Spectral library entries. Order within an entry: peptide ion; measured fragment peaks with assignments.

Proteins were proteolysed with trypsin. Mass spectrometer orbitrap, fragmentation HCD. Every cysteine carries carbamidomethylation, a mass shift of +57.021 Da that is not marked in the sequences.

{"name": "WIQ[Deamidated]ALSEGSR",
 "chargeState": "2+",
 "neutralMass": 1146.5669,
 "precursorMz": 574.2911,
 "Mz": [102.055,119.049,120.081,129.102,130.065,132.081,141.102,143.118,147.112,149.023,157.133,158.092,159.091,170.059,175.119,185.128,187.086,187.144,199.180,200.143,203.065,215.138,217.081,227.153,227.175,235.092,255.149,272.175,283.143,298.140,300.170,314.169,319.170,330.166,384.192,412.183,429.211,448.214,535.246,648.326,719.367,730.445,830.389,832.493,848.242,848.407,961.491],
 "int": [3,10,7,11,12,12,4,2,3,4,3,2,48,21,12,8,12,4,15,15,3,16,3,10,18,4,30,100,10,3,12,2,14,4,3,3,3,3,23,21,29,7,12,3,3,92,21],
 "ion": ["E immonium","","","","","","","","","","int AL-CO","y1-NH3+","W immonium","","y1+","int AL","","","","","","","int SE","","","","","a2+","","","b2+","int IQ[Deamidated]A","y3+","int LSE","","b3-NH3+","b3+","y4+","y5+","y6+","y7+","","y8-H2O+","","","y8+","y9+"]}
Confidence in the match: 99%

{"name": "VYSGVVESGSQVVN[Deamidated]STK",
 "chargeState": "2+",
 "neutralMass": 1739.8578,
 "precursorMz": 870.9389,
 "Mz": [129.102,136.076,147.113,169.097,204.087,209.091,216.138,226.118,226.453,228.099,235.144,244.129,248.162,263.139,335.195,343.197,379.199,389.184,407.193,450.218,478.268,488.253,506.262,528.242,549.286,585.262,648.358,655.291,672.295,686.312,690.302,722.326,776.420,785.374,786.387,796.348,799.401,803.390,824.492,831.377,836.365,845.370,845.861,852.874,861.917,887.358,898.465,905.355,912.472,916.458,920.475,921.461,947.418,989.483,1000.416,1007.494,1008.512,1118.530,1136.536,1235.609,1391.699,1407.963,1478.730,1479.712],
 "int": [20,28,16,10,11,14,10,15,26,9,43,24,13,27,13,28,12,14,29,63,33,10,34,24,28,20,15,10,60,51,25,10,11,32,12,10,17,19,13,12,17,10,15,12,11,14,14,17,13,11,38,17,8,9,11,74,17,13,78,100,16,8,37,22],
 "ion": ["y1-H2O+","Y immonium","y1+","","","","","int SGV-H2O","","","a2+","int SGV","y2+","b2+","y3+","int SGVV","a4+","b4-H2O+","b4+","y4+","a5+","b5-H2O+","b5+","","y5+","","y6+","","","","","","y7+","","","","","b8-H2O+","","","","","","","p-H2O++","","","","","","y9+","","","y10-H2O+","","y10+","","y11-H2O+","y11+","y12+","y14+","","y15+",""]}
Confidence in the match: 99%

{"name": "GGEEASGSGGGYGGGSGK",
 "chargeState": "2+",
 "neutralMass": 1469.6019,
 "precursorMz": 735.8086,
 "Mz": [102.055,115.050,129.102,130.050,175.118,187.071,204.133,218.149,241.081,244.092,259.092,291.164,297.122,316.116,330.128,345.141,348.187,373.134,389.143,399.150,405.209,444.168,457.245,462.227,585.418,586.009,586.824,588.762,590.152,600.076,611.365,624.000,625.292,629.580,629.730,632.028,632.422,633.259,639.693,640.438,642.385,647.773,649.827,656.398,664.394,674.321,676.670,690.898,702.968,710.773,717.575,719.139,727.015,739.333,796.357,797.350,883.386,940.408,1009.428,1027.445,1028.427,1098.467,1099.450,1227.480],
 "int": [61,40,21,8,8,25,9,9,21,66,24,7,8,9,10,8,8,33,13,10,8,10,46,33,27,8,22,9,21,11,20,18,8,10,19,9,10,10,28,9,23,9,10,10,10,8,10,8,17,10,9,11,8,12,49,10,37,79,8,100,33,42,9,8],
 "ion": ["E immonium","b2+","y1-H2O+","","","int GE","y2+","","int EE-H2O","b3+","int EE","y3+","","","int EEA","a4+","y4+","b4+","","","y5+","b5+","","y6+","","","","","","","","","y7+","","","","","","","","","","","","","","","","","","","","","y9+","y10+","","y11+","y12+","y13-H2O+","y13+","","y14+","",""]}
Confidence in the match: 99%